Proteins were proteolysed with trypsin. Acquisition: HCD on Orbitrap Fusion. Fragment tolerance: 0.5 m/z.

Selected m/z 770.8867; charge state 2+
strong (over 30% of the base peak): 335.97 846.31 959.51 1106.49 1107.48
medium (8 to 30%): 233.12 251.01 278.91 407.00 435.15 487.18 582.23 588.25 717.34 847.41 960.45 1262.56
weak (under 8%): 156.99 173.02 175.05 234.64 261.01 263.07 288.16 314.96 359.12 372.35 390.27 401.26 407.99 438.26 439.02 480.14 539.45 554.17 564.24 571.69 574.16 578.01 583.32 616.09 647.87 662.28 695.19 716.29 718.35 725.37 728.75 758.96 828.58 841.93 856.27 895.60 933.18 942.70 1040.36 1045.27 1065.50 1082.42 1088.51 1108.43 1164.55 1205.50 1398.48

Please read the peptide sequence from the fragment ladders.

A neutral mass of 1539.759 Da follows from the precursor at m/z 770.8867 with charge 2+.

y ladder from the C-terminus, baseline water + proton = 19.018:
y1 175.05: +156.03 = R
y2 288.16: +113.11 = L/I
y3 359.12: +70.96 = A
y 487.18: +128.06 = a gap consistent with K/Q, or A + G
y 588.25: +101.07 = T
y 717.34: +129.09 = E
y 846.31: +128.97 = E
y 959.51: +113.20 = L/I
y 1106.49: +146.98 = F
y 1205.50: +99.01 = V
y 1262.56: +57.06 = G
From: last y ion; to: whole peptide (MH+); difference: 278.21 = a gap consistent with D + Y, or F + M, or M + M(+15.99)

Series: b; read from: N-terminus; start: a proton (1.007):
b2 278.91: +277.90 = a gap consistent with D + Y, or F + M, or M + M(+15.99)
b3 335.97: +57.06 = G
b4 435.15: +99.18 = V
b5 582.23: +147.08 = F
b6 695.19: +112.96 = L/I

Putting the steps together: [277.90]GVFLEET[128.06]ALR. This is not a full sequence. L = Leu or Ile.

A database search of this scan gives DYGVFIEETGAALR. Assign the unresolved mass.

277.90 = DY (calculated 278.090)
128.06 = GA (calculated 128.059)
Whole peptide: calculated 1539.757 Da, measured 1539.759.

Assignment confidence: 0.99
Peak annotations: y10 1106.49 | y10 M+1 1107.48 | b3 335.97 | y9 959.51 | y8 846.31 | b2 278.91 | y8 M+1 847.41 | a2 251.01 | b4 435.15 | y9 M+1 960.45 | y7 717.34 | y6 588.25 | a4 407.00 | y5 487.18 | b5 582.23 | y12 1262.56 | y1 175.05 | b6 695.19 | a5 554.17 | b2-H2O 261.01 | y7 M+1 718.35 | y3 359.12 | y10-H2O 1088.51 | y1-H2O 156.99 | b11-H2O 1164.55 | y11 1205.50 | b5-H2O 564.24 | y2 288.16 | b5 M+1 583.32 | y9++ 480.14